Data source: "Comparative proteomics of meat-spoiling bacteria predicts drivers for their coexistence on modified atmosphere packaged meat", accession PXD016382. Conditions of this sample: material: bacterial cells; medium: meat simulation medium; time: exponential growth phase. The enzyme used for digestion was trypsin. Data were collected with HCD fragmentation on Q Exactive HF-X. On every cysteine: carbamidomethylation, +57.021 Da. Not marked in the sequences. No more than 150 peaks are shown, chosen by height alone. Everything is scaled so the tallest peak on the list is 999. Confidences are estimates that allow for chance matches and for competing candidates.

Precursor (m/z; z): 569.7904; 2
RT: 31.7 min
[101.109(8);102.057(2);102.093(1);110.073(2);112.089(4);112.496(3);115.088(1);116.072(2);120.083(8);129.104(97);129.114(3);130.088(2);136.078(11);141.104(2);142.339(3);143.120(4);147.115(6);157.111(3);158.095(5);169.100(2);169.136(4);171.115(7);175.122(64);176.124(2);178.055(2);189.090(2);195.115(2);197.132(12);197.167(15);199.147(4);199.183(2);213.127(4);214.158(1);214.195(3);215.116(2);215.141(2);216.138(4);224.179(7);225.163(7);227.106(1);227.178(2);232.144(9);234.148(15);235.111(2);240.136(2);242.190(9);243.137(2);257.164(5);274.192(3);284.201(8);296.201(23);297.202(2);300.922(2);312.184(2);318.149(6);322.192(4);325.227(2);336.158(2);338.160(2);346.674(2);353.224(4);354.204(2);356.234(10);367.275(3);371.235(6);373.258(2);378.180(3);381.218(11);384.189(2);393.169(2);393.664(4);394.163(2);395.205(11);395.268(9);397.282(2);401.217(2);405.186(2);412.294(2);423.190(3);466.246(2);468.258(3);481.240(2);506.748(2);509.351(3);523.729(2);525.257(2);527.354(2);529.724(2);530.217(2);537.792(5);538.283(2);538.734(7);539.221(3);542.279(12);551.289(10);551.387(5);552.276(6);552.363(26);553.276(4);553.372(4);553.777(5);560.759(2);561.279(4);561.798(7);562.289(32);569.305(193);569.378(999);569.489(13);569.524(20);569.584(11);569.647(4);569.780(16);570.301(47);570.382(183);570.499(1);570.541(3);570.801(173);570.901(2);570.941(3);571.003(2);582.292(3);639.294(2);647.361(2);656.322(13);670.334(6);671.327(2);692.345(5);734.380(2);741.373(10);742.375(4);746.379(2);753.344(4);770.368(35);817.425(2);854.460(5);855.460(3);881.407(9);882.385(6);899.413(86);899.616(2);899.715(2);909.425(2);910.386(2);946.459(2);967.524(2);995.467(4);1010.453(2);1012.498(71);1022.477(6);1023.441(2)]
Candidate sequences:
1. KEM[Oxidation]SPVEFR (good, 90%)
Modified residues: oxidation on M3; Monoisotopic mass: 1137.5488 Da; Precursor mass error: +15.3 ppm; Matched intensity: 6%; Bond coverage: 6 of 8; Source protein: Isoleucine--tRNA ligase (ileS, A0A1D2JR27); Organism: Brochothrix thermosphacta; Residues the ladder does not order: P5-E7
Marked peaks: 101.109 a1, 102.057 immonium E, 112.089 immonium R-NH3, 120.083 immonium F, 129.114 immonium R, 158.095 y1-NH3, 175.122 y1, 176.124 y1 M+1, 240.136 b2-H2O, 322.192 y2, 336.158 b6-NH3++, 405.186 b3, 561.279 precursor-NH3++, 569.780 precursor++, 647.361 y5, 670.334 b6-H2O, 734.380 y6, 817.425 y7-CH4SO, 881.407 y7, 1010.453 y8